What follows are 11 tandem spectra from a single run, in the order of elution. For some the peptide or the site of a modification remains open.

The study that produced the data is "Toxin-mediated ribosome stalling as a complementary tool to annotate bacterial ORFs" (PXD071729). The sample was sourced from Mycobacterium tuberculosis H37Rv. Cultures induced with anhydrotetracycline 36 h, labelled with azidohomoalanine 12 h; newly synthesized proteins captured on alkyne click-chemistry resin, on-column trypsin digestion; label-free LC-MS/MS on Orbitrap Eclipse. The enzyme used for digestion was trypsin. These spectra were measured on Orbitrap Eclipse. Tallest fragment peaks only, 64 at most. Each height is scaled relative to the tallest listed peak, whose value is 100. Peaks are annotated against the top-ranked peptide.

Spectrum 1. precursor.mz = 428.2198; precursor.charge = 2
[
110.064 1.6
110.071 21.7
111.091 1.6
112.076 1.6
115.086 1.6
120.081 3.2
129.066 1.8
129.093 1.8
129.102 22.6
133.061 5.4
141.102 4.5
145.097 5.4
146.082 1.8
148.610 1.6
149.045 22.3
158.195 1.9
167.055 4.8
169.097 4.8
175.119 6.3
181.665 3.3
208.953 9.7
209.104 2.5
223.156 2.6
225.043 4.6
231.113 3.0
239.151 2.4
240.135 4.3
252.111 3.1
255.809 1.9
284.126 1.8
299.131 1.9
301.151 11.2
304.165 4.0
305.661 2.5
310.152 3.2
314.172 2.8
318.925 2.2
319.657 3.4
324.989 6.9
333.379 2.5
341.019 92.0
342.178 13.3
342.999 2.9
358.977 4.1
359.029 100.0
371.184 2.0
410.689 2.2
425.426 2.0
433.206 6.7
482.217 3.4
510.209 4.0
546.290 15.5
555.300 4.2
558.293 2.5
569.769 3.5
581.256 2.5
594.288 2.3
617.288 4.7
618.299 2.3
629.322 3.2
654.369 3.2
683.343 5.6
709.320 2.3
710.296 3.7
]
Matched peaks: 110.07 imm H, 546.29 y(4), 342.18 y(5)++, 433.21 y(3), 175.12 y(1), 683.34 y(5), 145.10 a(2), 304.17 y(2), 310.15 b(3)
Proposed peptide: TAHLEER, probability 99%
Modifications: none; Observed mass: 854.425 Da

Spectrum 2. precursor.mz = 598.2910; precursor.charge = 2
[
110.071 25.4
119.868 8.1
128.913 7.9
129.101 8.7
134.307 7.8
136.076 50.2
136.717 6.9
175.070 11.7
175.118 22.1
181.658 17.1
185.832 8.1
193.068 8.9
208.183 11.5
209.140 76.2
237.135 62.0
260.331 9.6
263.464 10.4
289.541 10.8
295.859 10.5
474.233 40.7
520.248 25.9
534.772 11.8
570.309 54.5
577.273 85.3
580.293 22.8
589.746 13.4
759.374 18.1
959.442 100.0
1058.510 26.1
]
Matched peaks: 959.44 y(9), 209.14 a(2), 237.14 b(2), 474.23 y(4), 1058.51 y(10), 110.07 imm H, 175.12 y(1), 759.37 y(7)
Proposed peptide: HVEAAVDSPDR, probability 98%
Modifications: none; Observed mass: 1194.567 Da

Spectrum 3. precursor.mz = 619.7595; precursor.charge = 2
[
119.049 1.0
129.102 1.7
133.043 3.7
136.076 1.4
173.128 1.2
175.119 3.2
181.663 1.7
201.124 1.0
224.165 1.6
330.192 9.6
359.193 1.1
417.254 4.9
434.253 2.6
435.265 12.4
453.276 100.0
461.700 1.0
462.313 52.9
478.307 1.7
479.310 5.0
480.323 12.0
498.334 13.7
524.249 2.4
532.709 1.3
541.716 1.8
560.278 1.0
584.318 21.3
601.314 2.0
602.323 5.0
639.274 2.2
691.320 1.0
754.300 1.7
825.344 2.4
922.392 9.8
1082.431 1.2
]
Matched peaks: 922.39 y(8), 133.04 imm C(cam), 175.12 y(1), 524.25 y(4), 825.34 y(7), 639.27 y(5), 541.72 y(9)++, 754.30 y(6), 129.10 a(2), 532.71 y(9)-H2O++, 1082.43 y(9), 461.70 y(8)++
Proposed peptide: GVC[Carbamidomethyl]PADDFSDR, probability 90%
Modifications: carbamidomethylation on C3; Observed mass: 1237.504 Da

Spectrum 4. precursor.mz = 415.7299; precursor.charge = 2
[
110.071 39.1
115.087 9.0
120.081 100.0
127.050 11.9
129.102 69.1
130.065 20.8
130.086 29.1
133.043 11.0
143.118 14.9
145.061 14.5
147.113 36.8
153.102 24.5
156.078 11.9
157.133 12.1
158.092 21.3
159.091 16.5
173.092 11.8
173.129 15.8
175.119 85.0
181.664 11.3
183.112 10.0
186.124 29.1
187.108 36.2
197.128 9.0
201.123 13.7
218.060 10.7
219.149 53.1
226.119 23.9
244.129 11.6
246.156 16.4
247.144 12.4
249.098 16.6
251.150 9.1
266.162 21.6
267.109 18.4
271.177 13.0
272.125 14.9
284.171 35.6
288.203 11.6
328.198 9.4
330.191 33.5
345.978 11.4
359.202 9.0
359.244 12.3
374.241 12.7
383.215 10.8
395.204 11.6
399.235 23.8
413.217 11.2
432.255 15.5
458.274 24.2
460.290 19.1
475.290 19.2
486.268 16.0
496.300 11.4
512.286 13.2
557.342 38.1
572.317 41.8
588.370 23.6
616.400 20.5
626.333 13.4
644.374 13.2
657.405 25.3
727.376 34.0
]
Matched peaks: 175.12 y(1), 557.34 y(5), 158.09 y(1)-NH3, 460.29 y(4), 159.09 imm W, 644.37 y(6), 271.18 y(2)-NH3, 359.24 y(3), 288.20 y(2)
Proposed peptide: WSPTALR, probability 99%
Modifications: none; Observed mass: 829.445 Da

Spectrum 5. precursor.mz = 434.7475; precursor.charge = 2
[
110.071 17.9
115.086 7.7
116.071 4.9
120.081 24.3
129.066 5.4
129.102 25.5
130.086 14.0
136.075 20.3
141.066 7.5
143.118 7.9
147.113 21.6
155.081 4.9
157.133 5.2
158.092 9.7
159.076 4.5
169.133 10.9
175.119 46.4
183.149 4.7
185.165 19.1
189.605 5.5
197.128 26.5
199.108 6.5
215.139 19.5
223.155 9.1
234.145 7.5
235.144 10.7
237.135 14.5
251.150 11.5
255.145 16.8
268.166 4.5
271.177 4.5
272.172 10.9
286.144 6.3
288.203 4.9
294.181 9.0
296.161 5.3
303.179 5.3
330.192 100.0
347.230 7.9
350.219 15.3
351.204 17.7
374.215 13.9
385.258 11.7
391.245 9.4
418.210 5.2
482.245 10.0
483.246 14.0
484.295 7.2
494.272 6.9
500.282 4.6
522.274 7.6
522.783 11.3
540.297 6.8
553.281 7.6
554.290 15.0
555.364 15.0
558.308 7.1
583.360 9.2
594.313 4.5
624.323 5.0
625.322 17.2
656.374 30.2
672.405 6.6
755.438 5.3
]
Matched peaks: 129.10 y(1)-H2O, 147.11 y(1), 110.07 imm H, 130.09 y(1)-NH3, 583.36 y(5), 347.23 y(3), 522.27 b(5), 234.15 y(2), 484.30 y(4), 494.27 a(5), 286.14 b(3)
Proposed peptide: DGLVHISK, probability 90%
Modifications: none; Observed mass: 867.480 Da
Probable second peptide in the scan: ELAAMGFK [z=2] - 294.18 y(2), 351.20 y(3), 482.25 y(4), 553.28 y(5), 624.32 y(6)

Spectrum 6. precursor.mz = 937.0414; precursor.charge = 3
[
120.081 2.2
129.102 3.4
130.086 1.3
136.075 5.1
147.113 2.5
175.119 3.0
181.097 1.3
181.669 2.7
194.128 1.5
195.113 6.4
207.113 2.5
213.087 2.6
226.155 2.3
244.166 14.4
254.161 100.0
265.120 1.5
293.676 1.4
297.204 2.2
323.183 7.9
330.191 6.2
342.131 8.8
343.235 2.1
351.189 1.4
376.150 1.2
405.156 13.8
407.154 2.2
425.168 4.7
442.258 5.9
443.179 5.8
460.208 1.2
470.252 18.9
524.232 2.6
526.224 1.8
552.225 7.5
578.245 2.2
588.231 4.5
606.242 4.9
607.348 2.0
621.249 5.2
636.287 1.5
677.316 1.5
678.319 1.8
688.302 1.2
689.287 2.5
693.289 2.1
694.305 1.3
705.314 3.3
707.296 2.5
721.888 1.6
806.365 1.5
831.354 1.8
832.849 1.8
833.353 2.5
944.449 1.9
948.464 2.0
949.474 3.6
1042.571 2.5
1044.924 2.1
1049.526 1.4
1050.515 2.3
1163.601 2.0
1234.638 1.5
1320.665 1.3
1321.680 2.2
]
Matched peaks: 136.08 imm Y, 175.12 y(1), 207.11 a(2), 833.35 y(13)++ M+1, 120.08 imm F, 832.85 y(13)++, 636.29 y(10)++, 293.68 y(5)++, 351.19 y(6)++
Proposed peptide: AYFGM[Oxidation]APM[Oxidation]EDYDDEYYDDRAPSR, probability 60% or something else, probability 40%
Observed mass: 2808.102 Da

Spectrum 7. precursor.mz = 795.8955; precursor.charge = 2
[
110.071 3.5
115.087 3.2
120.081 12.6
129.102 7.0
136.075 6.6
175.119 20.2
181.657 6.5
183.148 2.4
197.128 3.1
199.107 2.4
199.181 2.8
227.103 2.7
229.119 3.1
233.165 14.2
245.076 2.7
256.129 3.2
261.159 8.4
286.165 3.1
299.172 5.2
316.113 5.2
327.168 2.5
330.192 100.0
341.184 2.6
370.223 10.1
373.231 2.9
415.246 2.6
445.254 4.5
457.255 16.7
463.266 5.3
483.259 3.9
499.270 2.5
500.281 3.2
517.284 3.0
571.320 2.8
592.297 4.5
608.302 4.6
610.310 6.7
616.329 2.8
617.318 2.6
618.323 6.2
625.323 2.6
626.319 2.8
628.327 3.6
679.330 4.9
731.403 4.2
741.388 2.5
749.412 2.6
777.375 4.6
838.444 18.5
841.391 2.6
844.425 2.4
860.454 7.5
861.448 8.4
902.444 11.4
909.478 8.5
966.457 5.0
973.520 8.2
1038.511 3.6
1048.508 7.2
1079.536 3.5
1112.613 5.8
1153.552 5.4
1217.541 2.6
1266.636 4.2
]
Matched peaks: 175.12 y(1), 838.44 y(8)-CH4SO, 233.17 a(2), 120.08 imm F, 902.44 y(8), 909.48 y(9)-CH4SO, 261.16 b(2), 1153.55 y(11)-CH4SO, 1266.64 y(12)-CH4SO, 483.26 y(4)-NH3, 500.28 y(4), 571.32 y(5), 1217.54 y(11), 741.39 y(7)-CH4SO
Proposed peptide: FLLDEAPSM[Oxidation]APLDR, probability 99%
Modifications: oxidation on M9; Observed mass: 1589.776 Da

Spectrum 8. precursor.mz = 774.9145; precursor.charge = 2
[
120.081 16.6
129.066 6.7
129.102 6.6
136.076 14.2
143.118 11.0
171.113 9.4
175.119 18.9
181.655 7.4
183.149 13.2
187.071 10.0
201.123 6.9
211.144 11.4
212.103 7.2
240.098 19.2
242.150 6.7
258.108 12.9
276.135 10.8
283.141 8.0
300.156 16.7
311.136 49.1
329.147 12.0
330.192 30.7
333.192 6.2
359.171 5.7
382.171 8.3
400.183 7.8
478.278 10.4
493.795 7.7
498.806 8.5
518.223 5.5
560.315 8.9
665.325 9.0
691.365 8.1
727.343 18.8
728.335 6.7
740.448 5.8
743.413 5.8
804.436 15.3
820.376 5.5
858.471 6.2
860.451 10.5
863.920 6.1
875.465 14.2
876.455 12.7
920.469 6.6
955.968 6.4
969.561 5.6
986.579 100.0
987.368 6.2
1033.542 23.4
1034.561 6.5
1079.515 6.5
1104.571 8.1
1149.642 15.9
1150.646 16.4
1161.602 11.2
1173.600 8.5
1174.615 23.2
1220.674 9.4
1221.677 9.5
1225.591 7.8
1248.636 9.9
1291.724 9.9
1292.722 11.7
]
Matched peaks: 986.58 y(9), 311.14 b(3)-H2O, 240.10 b(2)-H2O, 120.08 imm F, 1150.65 y(10) M+1, 1149.64 y(10), 136.08 imm Y, 258.11 b(2), 329.15 b(3), 1292.72 y(12) M+1, 1291.72 y(12), 1221.68 y(11) M+1, 1220.67 y(11), 382.17 b(4)-H2O, 400.18 b(4), 493.80 y(9)++, 129.10 y(1)-H2O, 969.56 y(9)-NH3
Proposed peptide: EQAAYPLGTAFRPK, probability 90%
Modifications: none; Observed mass: 1547.814 Da

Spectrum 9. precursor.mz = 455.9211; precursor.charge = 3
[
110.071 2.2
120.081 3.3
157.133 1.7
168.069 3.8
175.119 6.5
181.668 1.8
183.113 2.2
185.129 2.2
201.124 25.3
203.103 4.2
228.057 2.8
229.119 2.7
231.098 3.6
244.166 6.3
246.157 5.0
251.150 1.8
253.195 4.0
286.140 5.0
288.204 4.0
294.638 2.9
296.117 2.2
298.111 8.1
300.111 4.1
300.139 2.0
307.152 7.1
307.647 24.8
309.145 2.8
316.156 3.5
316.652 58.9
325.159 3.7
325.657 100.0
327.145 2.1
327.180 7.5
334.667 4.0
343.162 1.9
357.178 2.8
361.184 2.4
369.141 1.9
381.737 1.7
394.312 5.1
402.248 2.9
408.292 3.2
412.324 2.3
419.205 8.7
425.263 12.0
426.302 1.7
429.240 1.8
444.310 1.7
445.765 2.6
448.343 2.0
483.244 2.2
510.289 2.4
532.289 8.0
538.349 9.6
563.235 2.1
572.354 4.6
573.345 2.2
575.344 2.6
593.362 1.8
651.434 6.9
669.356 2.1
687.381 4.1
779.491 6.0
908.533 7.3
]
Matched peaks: 175.12 y(1), 246.16 y(2), 361.18 y(3), 185.13 b(2), 110.07 imm H, 157.13 a(2)
Proposed peptide: AIVHTAAELVDAR, probability 90%
Modifications: none; Observed mass: 1364.741 Da
Probable second peptide in the scan: DLTEEQLIHLR [z=3] - 229.12 b(2), 288.20 y(2), 425.26 y(3), 538.35 y(4), 651.43 y(5), 779.49 y(6), 908.53 y(7)

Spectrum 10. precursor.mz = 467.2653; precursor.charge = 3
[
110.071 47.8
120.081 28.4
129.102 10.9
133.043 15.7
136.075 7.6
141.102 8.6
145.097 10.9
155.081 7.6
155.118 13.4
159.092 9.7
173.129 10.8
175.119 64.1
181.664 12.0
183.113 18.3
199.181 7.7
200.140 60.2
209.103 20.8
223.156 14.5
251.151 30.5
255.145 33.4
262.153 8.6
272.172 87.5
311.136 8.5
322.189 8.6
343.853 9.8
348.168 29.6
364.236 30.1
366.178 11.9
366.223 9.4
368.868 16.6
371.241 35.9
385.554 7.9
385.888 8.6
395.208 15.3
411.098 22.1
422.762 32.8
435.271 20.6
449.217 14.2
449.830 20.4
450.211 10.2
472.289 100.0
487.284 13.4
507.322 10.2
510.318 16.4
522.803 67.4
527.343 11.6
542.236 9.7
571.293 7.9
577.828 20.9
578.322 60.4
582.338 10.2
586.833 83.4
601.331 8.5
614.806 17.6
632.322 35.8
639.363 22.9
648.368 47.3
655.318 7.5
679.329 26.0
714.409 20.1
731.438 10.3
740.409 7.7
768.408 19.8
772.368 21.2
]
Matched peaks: 586.83 y(10)++, 522.80 y(9)++, 175.12 y(1), 578.32 y(10)-NH3++, 200.14 a(2), 422.76 y(7)++, 120.08 imm F, 577.83 y(10)-H2O++, 714.41 y(6)-NH3, 510.32 y(4)-NH3, 487.28 y(8)++, 527.34 y(4), 731.44 y(6), 366.22 y(6)++
Proposed peptide: NLQAEIGFPVRR, probability 99%
Modifications: none; Observed mass: 1398.774 Da

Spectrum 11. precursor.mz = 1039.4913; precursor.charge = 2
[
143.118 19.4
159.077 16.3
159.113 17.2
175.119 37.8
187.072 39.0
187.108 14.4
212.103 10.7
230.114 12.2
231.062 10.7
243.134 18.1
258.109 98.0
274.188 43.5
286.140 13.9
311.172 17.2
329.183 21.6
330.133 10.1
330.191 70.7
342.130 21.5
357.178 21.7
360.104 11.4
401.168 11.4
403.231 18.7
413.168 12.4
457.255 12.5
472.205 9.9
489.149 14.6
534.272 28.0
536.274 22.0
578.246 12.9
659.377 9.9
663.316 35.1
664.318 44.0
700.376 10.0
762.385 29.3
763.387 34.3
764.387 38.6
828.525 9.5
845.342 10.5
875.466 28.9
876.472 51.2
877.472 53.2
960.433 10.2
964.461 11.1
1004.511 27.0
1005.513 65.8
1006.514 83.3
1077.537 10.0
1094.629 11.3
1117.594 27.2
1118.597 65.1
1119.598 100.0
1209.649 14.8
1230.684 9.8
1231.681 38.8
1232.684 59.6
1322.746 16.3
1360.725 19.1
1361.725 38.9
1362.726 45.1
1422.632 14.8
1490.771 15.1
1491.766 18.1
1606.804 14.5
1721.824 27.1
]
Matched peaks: 159.11 a(2), 1422.63 y(12), 187.11 b(2), 578.25 y(5), 964.46 y(8), 1077.54 y(9)
Proposed peptide: SVIENIDDDIMRVPEDAF, probability 90%
Modifications: none; Observed mass: 2076.968 Da
Probable second peptide in the scan: ADAVDDEELLELVEMEVR [z=2] - 175.12 y(1), 187.07 b(2), 258.11 b(3), 274.19 y(2), 357.18 b(4), 403.23 y(3), 472.21 b(5), 534.27 y(4), 663.32 y(5), 762.39 y(6), 875.47 y(7), 1004.51 y(8), 1117.59 y(9), 1230.68 y(10)